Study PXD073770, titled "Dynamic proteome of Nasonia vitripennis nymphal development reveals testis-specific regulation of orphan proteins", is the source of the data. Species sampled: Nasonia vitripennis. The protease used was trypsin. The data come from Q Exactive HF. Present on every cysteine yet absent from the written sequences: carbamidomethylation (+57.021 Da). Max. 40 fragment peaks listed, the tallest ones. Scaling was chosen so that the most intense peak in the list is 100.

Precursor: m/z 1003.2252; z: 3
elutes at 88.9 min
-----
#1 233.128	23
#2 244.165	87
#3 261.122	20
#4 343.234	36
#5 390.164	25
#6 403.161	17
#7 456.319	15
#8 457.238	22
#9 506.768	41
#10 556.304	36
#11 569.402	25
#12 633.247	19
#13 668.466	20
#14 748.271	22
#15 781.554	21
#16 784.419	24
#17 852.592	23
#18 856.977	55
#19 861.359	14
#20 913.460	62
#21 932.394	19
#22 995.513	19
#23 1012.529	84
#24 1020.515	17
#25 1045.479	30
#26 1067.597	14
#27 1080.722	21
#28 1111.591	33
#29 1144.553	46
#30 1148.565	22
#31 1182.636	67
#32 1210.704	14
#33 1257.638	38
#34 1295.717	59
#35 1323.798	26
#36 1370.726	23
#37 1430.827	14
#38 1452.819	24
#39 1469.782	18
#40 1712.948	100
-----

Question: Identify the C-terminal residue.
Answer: Lysine (K)

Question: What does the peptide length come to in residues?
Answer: It has 27 residues.

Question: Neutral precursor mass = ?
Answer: 3006.654 Da, i.e. (m/z − 1.00728) × 3.

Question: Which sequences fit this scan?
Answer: DLKELNAEVVALPYENEDLALVIIVPK
Match probability: 99%

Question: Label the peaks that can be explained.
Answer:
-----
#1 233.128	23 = PY-CO internal
#2 244.165	87 = y2
#3 261.122	20 = PY internal
#4 343.234	36 = y3
#5 390.164	25 = PYE internal
#6 403.161	17 = ?
#7 456.319	15 = y4
#8 457.238	22 = b8^2+
#9 506.768	41 = b9^2+
#10 556.304	36 = b10^2+
#11 569.402	25 = y5
#12 633.247	19 = PYENE internal
#13 668.466	20 = y6
#14 748.271	22 = ?
#15 781.554	21 = y7
#16 784.419	24 = b7
#17 852.592	23 = y8
#18 856.977	55 = y15^2+
#19 861.359	14 = ?
#20 913.460	62 = b8
#21 932.394	19 = ?
#22 995.513	19 = b9-NH3
#23 1012.529	84 = b9
#24 1020.515	17 = ?
#25 1045.479	30 = ?
#26 1067.597	14 = ?
#27 1080.722	21 = ?
#28 1111.591	33 = b10
#29 1144.553	46 = ?
#30 1148.565	22 = ?
#31 1182.636	67 = b11
#32 1210.704	14 = ?
#33 1257.638	38 = ?
#34 1295.717	59 = b12
#35 1323.798	26 = y12
#36 1370.726	23 = ?
#37 1430.827	14 = ?
#38 1452.819	24 = y13
#39 1469.782	18 = ?
#40 1712.948	100 = y15
-----

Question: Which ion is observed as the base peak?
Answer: The signal at m/z 1712.948 is annotated y15: the last 15 residues (PYENEDLALVIIVPK), charge 1+.

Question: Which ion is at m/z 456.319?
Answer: The ion y4 accounts for m/z 456.319: the last 4 residues (IVPK), charge 1+.

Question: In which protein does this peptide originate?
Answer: Serpin domain-containing protein (A0A7M7QY50), residues 215 to 241; it is shared, with other genes numbering 4.